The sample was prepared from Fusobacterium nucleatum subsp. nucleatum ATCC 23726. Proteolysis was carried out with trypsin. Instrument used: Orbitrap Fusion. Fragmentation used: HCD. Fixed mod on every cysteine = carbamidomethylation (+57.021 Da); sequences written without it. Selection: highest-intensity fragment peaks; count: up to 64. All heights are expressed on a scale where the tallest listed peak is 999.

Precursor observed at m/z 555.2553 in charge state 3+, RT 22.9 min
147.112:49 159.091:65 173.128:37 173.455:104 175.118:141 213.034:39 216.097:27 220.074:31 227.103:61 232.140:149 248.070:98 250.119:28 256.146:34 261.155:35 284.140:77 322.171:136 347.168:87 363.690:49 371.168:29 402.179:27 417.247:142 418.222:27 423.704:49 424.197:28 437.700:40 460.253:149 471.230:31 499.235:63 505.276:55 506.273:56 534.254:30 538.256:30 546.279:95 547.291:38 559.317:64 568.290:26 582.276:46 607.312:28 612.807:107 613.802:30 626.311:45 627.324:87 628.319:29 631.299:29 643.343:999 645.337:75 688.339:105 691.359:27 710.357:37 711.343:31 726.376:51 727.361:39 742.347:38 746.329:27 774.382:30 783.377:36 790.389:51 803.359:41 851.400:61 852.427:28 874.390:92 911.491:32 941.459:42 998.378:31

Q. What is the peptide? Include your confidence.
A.
#1 SCKPWSGAM[Oxidation]PEIER (99%)

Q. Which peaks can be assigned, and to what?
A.
immonium W: 159.091
y1: 175.118
internal SGA: 216.097
a2: 220.074
internal PE: 227.103
b2: 248.070
internal PW-CO: 256.146
internal PW: 284.140
y5++: 322.171
b7++: 402.179
y3: 417.247
b8++: 437.700
internal PWSGA: 499.235
y5-NH3: 626.311
y5: 643.343
y6-CH4SO: 726.376
b6: 746.329
y6: 790.389
b7: 803.359
b8: 874.390

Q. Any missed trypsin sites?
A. No missed sites.

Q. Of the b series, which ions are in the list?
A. b2, b6, b7 and b8.